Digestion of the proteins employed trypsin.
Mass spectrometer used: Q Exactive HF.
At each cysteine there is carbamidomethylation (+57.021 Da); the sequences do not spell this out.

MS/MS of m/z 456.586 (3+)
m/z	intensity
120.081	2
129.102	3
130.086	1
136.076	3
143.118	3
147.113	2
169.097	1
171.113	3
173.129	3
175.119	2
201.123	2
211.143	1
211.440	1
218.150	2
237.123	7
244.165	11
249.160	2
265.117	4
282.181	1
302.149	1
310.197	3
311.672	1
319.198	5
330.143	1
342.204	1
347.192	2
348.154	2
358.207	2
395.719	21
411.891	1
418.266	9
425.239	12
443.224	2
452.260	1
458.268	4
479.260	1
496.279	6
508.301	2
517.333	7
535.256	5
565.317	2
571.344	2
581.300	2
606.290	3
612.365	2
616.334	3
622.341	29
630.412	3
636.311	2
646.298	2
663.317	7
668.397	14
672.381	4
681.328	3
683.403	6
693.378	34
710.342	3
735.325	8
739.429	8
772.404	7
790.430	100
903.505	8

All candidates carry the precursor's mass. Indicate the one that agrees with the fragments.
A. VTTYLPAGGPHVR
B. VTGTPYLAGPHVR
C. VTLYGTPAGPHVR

A, that is, VTTYLPAGGPHVR. b and y ions with a match: 12 for A, 4 for B and 4 for C.

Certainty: almost certain
Explained peaks: 790.430 (y8), 693.378 (y7), 622.341 (y6), 395.719 (y8^2), 903.505 (y9), 237.123 (internal TY-CO), 265.117 (internal TY), 136.076 (imm(Y)), 173.129 (a2), 565.317 (y5), 201.123 (b2), 508.301 (y4), 175.119 (y1), 347.192 (y7^2), 452.260 (y9^2), 211.143 (internal LP), 169.097 (internal PA), 311.672 (y6^2), 282.181 (internal LPA)